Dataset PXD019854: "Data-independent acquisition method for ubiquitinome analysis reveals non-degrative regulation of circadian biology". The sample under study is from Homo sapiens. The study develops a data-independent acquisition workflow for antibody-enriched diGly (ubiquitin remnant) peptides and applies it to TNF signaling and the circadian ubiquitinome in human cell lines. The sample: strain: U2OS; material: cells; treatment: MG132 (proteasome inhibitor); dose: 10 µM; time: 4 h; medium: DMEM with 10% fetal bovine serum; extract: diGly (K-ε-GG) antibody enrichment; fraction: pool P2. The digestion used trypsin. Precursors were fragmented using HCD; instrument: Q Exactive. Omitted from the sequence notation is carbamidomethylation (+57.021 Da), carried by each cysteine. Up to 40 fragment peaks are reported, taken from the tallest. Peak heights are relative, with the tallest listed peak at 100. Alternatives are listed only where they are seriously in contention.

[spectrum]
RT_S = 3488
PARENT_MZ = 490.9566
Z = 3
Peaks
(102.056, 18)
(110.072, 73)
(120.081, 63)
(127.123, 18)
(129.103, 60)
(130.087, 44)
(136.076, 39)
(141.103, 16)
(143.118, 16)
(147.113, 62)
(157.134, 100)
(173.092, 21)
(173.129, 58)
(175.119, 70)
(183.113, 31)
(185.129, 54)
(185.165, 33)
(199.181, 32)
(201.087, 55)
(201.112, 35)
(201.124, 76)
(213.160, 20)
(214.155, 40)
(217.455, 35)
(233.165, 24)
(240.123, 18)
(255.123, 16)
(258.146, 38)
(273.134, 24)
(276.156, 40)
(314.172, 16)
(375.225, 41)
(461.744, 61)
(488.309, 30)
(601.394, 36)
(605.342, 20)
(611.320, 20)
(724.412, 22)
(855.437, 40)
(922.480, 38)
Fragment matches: Imm-E (102.056) | y1-H2O (129.103) | y1-NH3 (130.087) | y1 (147.113) | a2 (157.134) | b2 (185.129) | y2-H2O (258.146) | y2 (276.156) | b3 (314.172) | y3 (375.225) | y4 (488.309) | y5 (601.394)
First choice: LAEVNTK(gg)LLVEK (confidence 99%)
Calculated monoisotopic mass: 1469.8453 Da
Organism: Homo sapiens
Observed mass: 1469.848 Da